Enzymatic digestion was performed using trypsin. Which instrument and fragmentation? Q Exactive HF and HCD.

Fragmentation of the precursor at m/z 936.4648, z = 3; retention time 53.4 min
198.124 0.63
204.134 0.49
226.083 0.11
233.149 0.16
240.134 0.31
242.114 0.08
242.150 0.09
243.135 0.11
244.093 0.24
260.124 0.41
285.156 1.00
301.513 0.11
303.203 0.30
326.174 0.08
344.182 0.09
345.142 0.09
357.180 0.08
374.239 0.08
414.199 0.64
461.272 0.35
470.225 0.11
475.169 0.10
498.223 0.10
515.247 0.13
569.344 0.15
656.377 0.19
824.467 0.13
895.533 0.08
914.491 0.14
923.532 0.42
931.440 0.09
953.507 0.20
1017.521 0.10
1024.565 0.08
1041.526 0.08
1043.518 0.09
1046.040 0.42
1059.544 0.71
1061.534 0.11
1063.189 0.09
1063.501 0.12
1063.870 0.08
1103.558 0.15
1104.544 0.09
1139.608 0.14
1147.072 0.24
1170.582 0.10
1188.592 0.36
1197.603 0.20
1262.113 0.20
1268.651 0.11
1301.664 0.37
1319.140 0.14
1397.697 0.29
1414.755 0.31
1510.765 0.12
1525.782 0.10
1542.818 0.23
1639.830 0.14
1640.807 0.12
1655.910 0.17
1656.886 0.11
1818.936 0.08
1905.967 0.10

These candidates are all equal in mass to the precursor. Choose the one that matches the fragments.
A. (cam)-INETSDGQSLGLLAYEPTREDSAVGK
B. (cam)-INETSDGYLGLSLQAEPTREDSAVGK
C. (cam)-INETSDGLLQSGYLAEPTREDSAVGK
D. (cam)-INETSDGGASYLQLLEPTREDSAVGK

The answer is D, (cam)-INETSDGGASYLQLLEPTREDSAVGK. Count the b and y ions that match: 19 for A, 16 for B, 16 for C and 23 for D.

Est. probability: 85%
Fragment assignments: y2 at 204.134 | int(NE-H2O) at 226.083 | int(LQ) at 242.150 | int(LE) at 243.135 | int(NE) at 244.093 | b2 at 285.156 | y3 at 303.203 | int(NET) at 345.142 | y4 at 374.239 | b3 at 414.199 | y5 at 461.272 | b4-NH3 at 498.223 | b4 at 515.247 | y17^2+ at 953.507 | y19^2+ at 1017.521 | y10-H2O at 1041.526 | b19-NH3^2+ at 1043.518 | y20^2+ at 1046.040 | y10 at 1059.544 | y21^2+ at 1103.558 | y22^2+ at 1147.072 | y11-H2O at 1170.582 | y11 at 1188.592 | y23^2+ at 1197.603 | y24^2+ at 1262.113 | y12 at 1301.664 | y25^2+ at 1319.140 | y13 at 1414.755 | y14-NH3 at 1525.782 | y14 at 1542.818 | y15 at 1655.910 | y16 at 1818.936 | y17 at 1905.967